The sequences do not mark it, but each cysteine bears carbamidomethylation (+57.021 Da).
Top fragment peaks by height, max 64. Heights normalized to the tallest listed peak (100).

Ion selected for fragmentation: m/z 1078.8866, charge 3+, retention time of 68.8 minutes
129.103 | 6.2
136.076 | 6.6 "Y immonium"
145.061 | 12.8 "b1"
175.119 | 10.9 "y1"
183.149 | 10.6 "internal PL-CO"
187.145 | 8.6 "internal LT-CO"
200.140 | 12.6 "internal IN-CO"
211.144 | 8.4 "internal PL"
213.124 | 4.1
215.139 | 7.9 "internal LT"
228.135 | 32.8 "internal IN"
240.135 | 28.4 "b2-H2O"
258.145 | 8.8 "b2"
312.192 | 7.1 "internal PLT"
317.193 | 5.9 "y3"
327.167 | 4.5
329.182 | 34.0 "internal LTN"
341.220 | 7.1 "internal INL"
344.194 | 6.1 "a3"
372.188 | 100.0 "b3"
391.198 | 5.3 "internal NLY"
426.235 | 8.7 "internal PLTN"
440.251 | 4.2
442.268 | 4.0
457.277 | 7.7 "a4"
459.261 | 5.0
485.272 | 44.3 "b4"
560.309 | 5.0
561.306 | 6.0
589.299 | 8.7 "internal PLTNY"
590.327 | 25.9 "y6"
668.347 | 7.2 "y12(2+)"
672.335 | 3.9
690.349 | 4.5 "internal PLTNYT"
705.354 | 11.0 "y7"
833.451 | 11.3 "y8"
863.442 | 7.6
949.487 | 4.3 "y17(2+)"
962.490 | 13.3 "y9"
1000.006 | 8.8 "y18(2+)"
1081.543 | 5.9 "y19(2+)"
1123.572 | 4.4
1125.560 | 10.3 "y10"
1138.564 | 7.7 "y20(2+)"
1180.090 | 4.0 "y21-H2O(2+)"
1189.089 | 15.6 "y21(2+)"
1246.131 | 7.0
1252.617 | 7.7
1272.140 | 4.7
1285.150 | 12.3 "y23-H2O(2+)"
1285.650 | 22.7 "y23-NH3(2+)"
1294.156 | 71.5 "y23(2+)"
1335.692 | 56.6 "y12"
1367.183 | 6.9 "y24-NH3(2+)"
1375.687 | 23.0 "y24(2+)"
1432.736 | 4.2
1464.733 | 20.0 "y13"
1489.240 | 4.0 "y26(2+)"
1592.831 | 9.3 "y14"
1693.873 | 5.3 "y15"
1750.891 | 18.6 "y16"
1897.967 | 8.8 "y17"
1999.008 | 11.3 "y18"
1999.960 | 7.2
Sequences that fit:
  [+43.0058]-TINLYPLTNYTFGTKEPLYEKDSSVAAR, confident
Precursor mass error: +4.2 ppm
Share of listed intensity explained: 90%
Measured neutral mass: 3233.638 Da
Order not shown by the fragments: P6-L7, P17-L18, S23-V25

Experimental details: The sample was sourced from Homo sapiens. Experimental condition: clinical group: histologically normal; time: adult; material: natural killer cells; extract: basic reversed-phase peptide fractionation; method: basic reversed-phase fractionation, LTQ Orbitrap Elite; fraction: 27. The peptides result from digestion with trypsin. Fragmentation technique: HCD.